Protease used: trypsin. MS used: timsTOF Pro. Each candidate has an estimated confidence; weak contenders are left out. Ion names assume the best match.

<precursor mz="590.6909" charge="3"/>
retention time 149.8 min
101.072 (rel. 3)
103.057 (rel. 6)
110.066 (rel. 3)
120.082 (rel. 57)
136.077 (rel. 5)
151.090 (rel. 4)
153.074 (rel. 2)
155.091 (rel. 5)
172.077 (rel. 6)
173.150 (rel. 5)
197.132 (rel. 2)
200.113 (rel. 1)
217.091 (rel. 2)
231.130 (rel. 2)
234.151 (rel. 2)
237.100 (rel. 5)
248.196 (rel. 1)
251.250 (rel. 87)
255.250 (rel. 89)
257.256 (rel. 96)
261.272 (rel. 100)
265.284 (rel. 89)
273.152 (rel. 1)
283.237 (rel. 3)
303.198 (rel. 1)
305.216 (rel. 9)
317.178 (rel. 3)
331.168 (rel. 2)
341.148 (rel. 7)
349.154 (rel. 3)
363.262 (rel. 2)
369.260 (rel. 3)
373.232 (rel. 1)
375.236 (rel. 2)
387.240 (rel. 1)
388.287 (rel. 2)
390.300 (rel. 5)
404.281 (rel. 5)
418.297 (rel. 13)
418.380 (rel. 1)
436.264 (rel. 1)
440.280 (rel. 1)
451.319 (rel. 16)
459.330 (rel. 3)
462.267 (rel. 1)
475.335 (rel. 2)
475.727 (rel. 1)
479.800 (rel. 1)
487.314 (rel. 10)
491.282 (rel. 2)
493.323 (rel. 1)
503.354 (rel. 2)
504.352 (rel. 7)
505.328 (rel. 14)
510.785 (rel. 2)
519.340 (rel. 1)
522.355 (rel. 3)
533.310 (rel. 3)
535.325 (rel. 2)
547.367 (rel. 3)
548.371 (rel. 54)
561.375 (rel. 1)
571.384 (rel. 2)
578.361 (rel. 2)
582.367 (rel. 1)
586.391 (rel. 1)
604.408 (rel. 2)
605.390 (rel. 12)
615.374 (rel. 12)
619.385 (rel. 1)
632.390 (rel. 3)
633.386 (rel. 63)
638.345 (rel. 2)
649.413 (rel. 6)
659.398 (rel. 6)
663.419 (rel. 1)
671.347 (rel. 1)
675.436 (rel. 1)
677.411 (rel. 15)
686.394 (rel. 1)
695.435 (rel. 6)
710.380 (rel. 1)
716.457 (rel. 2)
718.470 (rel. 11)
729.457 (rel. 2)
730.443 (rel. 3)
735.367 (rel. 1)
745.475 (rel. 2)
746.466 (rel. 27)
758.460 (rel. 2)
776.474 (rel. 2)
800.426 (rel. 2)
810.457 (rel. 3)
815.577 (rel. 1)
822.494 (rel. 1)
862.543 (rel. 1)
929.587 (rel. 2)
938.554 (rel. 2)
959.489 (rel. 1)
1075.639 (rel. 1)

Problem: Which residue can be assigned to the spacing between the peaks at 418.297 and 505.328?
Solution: With a residue mass of 87.032, serine (S) matches the gap of 87.031.

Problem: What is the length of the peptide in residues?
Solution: Length: 10 residues.

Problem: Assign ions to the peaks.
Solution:
y1	451.319
y2	548.371
y3	695.435
y4	810.457
b1	418.297
b2	505.328
b3	633.386
b4	746.466
b7	1075.639
b2-H2O	487.314
b3-H2O	615.374
a1	390.300
a3	605.390
a4	718.470
Imm-Q	101.072
Imm-F	120.082

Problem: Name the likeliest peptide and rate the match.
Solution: (+304.21)-LSQILTDFPK(+304.21)
Certainty: 0.99

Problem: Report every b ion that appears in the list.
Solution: b1, b2, b3, b4 and b7.

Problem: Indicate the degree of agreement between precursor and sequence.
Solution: From the calculated m/z, 590.6934, an error of -4.3 ppm follows.